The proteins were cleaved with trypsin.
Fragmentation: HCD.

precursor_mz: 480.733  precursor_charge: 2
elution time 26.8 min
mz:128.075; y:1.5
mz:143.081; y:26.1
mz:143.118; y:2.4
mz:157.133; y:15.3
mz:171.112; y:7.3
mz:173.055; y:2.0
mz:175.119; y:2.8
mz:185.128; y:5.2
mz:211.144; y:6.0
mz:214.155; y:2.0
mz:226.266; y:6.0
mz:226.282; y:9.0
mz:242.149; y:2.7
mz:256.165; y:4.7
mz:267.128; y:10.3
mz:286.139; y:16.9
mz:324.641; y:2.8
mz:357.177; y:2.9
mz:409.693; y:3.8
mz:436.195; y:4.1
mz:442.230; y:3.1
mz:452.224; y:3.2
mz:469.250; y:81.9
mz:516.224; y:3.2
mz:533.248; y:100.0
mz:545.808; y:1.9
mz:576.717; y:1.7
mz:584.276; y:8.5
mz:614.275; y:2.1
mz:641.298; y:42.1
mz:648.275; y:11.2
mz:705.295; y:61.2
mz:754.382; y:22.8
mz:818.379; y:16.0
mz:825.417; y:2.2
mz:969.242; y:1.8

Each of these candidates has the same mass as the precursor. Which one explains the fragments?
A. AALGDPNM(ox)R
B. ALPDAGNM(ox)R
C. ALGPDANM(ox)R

A, which is AALGDPNM(ox)R. How many b and y ions match? 11 for A, 3 for B and 4 for C.

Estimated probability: 99%
Peak assignments: y(4) (533.248); y(4)-CH4SO (469.250); y(6) (705.295); y(6)-CH4SO (641.298); b(2) (143.081); y(7)-CH4SO (754.382); LGD internal (286.139); y(7) (818.379); AL-CO internal (157.133); y(5) (648.275); y(4)++ (267.128); y(5)-CH4SO (584.276); LG internal (171.112); AL internal (185.128); b(3) (256.165); y(3) (436.195); y(7)++ (409.693); y(4)-NH3 (516.224); ALGD internal (357.177); y(1) (175.119); y(5)++ (324.641); ALG internal (242.149); LG-CO internal (143.118); y(8)-CH4SO (825.417); GD internal (173.055)